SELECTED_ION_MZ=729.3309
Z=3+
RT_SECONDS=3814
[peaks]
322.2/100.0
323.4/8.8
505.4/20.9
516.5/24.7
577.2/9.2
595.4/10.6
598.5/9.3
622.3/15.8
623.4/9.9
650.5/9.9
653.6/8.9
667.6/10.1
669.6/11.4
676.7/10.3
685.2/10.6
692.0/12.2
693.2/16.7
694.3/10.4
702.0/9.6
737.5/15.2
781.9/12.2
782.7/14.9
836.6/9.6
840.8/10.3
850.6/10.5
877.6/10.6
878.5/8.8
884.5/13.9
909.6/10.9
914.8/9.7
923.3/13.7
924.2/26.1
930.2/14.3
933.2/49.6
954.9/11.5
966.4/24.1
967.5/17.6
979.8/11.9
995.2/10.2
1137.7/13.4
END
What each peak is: y2 +FR 322.2, y5 +GKD 622.3, y6 +N(deam) 737.5, y7 +F 884.5, y8²⁺ +F 516.5, y15²⁺ 930.2, y16²⁺ +V 979.8, y16³⁺ 653.6, b16²⁺ 933.2, b16-H2O²⁺ 924.2
Hits:
* EVVC(cam)HASAWDFFN(deam)GKDFR	0.85
Modified residues: carbamidomethylation on C4 and deamidation on N13
Precursor mass error: +1.0 ppm
Intensity explained: 44%
Precursor neutral mass: 2184.971 Da

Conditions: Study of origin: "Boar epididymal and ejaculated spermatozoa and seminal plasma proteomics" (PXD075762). Sample species: Sus scrofa domesticus. Recorded for this sample: strain: Pietrain; material: epididymal spermatozoa; health: mature fertile; fraction: gel band 14; extract: SDS extraction, SDS-PAGE in-gel tryptic digest. Proteins were digested with trypsin. Instrument used: LTQ Orbitrap Velos. Fragmentation used: CID. Fragment m/z values are accurate only to about 0.5.